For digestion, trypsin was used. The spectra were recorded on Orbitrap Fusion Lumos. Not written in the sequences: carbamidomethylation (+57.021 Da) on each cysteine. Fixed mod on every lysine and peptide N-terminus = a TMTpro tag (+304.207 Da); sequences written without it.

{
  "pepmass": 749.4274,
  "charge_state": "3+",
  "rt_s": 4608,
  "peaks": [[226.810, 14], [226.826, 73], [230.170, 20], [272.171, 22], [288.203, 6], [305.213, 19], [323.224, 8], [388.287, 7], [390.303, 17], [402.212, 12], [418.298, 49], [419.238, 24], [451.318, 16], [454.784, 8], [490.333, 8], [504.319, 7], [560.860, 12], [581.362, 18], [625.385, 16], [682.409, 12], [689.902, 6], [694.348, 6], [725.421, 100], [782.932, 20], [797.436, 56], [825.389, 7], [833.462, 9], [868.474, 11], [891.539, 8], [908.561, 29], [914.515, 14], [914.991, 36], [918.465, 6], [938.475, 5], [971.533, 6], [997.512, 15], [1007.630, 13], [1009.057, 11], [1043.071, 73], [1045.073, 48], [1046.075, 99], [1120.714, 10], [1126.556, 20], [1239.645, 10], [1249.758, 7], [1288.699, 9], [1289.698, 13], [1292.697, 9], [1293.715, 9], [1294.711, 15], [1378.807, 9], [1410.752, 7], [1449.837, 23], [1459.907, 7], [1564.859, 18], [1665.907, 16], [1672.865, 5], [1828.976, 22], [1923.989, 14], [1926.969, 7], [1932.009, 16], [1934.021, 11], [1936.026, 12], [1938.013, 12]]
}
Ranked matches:
* IYTN[+0.9840]AEELVGKPFR (prob. 0.99)
Theoretical neutral mass: 2245.2604 Da | Bonds covered: 10 of 13 | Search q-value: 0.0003 | Order taken from the database: G10-K11, P12-R14
Assignments: whole tag at 305.213, a1 at 390.303, y3-NH3 at 402.212, b1 at 418.298, y3 at 419.238, y5(2+) at 454.784, internal-GK at 490.333, y6(2+) at 504.319, y7(2+) at 560.860, b2 at 581.362, y8(2+) at 625.385, b3 at 682.409, y9(2+) at 689.902, y10(2+) at 725.421, y11(2+) at 782.932, b4 at 797.436, y12(2+) at 833.462, b5 at 868.474, y5-NH3 at 891.539, y5 at 908.561, b11(2+) at 914.515, y13(2+) at 914.991, b6 at 997.512, y6 at 1007.630, y7 at 1120.714, b7 at 1126.556, b8 at 1239.645, y8 at 1249.758, y9 at 1378.807, y10 at 1449.837, y11 at 1564.859, y12 at 1665.907, y13 at 1828.976